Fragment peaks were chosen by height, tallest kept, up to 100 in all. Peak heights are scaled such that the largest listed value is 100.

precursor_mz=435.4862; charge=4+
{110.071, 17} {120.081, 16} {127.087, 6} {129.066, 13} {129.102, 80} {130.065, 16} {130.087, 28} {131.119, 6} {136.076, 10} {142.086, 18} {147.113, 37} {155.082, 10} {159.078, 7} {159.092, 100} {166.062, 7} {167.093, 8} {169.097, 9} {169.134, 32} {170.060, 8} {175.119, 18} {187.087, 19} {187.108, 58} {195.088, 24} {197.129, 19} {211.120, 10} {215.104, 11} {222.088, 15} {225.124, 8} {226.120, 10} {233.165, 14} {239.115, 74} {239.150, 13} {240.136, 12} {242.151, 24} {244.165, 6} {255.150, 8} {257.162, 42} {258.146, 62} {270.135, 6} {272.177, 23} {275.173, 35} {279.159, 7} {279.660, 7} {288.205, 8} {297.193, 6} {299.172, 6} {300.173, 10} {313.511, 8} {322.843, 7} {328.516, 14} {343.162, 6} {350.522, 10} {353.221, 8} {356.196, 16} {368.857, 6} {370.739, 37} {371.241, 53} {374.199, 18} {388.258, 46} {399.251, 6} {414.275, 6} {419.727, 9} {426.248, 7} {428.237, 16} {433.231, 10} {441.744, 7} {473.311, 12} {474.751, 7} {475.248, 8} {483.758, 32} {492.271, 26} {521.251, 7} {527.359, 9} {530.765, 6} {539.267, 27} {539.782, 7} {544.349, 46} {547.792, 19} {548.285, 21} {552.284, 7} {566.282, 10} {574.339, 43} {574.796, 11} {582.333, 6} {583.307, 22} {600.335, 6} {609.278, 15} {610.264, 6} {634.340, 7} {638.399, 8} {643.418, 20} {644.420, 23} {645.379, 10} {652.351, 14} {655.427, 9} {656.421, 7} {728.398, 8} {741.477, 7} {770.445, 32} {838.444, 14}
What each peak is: y1 +K = 147.113, y2 +Q = 275.173, y3 +I = 388.258, y4 +W = 574.339, y5 +A = 645.379, b2 +TH = 239.115, b5 +KGD = 539.267, b5²⁺ = 270.135, b6 +I = 652.351, b7 +K[Carboxymethyl] = 838.444, b7²⁺ = 419.727, b8²⁺ +Q = 483.758, b8³⁺ = 322.843, b9²⁺ +Q = 547.792, b10²⁺ +A = 583.307, y1-H2O = 129.102, y1-NH3 = 130.087, y2-H2O = 257.162, y2-NH3 = 258.146, y4-NH3²⁺ = 279.159, b5-H2O = 521.251, b6-H2O = 634.340, b8-H2O²⁺ = 474.751, b8-NH3²⁺ = 475.248, b10-NH3²⁺ = 574.796, a2 = 211.120, immonium H = 110.071, immonium W = 159.092
Possible sequences: {"THKGDIK[Carboxymethyl]QQAWIQK": "medium"}
Precursor neutral mass: 1737.916 Da

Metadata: The biological material was derived from Homo sapiens. Doxycycline-induced BirA-Rho GTPase, 50 uM biotin 16 h, RIPA lysis, streptavidin pulldown, gel stacking band, trypsin digestion, nanoLC 3 h gradient, Orbitrap Fusion HCD, Mascot search. Conditions of this sample: material: immortalized podocytes, streptavidin pulldown; treatment: BioID bait Cdc42; genotype: wild type. The proteins underwent trypsin digestion. Mass spectrometer used: Orbitrap Fusion.